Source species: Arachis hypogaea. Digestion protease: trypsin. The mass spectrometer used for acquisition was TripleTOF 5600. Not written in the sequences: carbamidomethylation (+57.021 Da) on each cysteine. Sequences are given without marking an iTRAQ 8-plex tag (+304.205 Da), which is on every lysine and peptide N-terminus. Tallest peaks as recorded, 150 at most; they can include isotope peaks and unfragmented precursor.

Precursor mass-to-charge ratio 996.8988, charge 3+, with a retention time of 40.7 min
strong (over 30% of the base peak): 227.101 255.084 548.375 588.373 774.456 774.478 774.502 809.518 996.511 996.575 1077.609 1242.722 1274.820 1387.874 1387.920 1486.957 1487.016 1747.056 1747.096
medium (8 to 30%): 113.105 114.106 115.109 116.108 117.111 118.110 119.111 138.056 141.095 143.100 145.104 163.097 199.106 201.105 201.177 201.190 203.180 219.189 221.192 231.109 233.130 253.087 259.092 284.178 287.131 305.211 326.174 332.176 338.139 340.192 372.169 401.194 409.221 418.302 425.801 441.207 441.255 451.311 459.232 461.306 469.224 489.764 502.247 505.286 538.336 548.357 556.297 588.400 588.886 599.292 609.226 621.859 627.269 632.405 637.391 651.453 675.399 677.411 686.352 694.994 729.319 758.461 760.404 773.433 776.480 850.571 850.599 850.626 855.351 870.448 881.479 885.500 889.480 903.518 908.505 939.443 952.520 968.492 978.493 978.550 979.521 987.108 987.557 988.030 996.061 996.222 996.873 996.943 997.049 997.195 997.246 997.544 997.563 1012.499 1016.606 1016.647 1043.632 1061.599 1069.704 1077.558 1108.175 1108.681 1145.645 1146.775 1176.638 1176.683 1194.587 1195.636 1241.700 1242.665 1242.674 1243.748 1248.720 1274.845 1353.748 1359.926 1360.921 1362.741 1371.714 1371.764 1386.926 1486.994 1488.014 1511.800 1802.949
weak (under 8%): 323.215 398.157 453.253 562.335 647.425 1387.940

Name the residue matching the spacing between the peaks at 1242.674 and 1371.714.
Measured gap 129.040 versus residue mass 129.043: a match to glutamate (E).

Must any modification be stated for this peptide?
Modifications to report: none.

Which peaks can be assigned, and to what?
451.311 [y1 +K], 548.375 [y2 +P], 677.411 [y3 +E], 774.456 [y4 +P], 903.518 [y5 +E], 1016.606 [y6 +L], 1145.645 [y7 +E], 1242.674 [y8 +P], 621.859 [y8^2], 1371.714 [y9 +E], 418.302 [b1 +L], 850.599 [b2 +K], 425.801 [b2^2], 588.373 [b5^2 +PVE], 1274.820 [b6 +V], 1387.920 [b7 +L], 1486.994 [b8 +V], 809.518 [b9^2 +M], 1747.056 [b10 +E], 1043.632 [b13^2 +PEL], 885.500 [y5-H2O], 1353.748 [y9-H2O], 1359.926 [a7], 326.174 [int PVE], 637.391 [int PVEVLV], 113.105 [tag reporter], 114.106 [tag reporter], 115.109 [tag reporter], 116.108 [tag reporter], 117.111 [tag reporter], 118.110 [tag reporter], 119.111 [tag reporter], 1360.921 [a7 13C]

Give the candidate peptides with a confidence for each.
1) LKPVEVLVMEPELEPEPK - confident, 99%

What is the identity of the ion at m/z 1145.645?
m/z 1145.645 is labelled y7, which refers to the last 7 residues (ELEPEPK), charge 1+.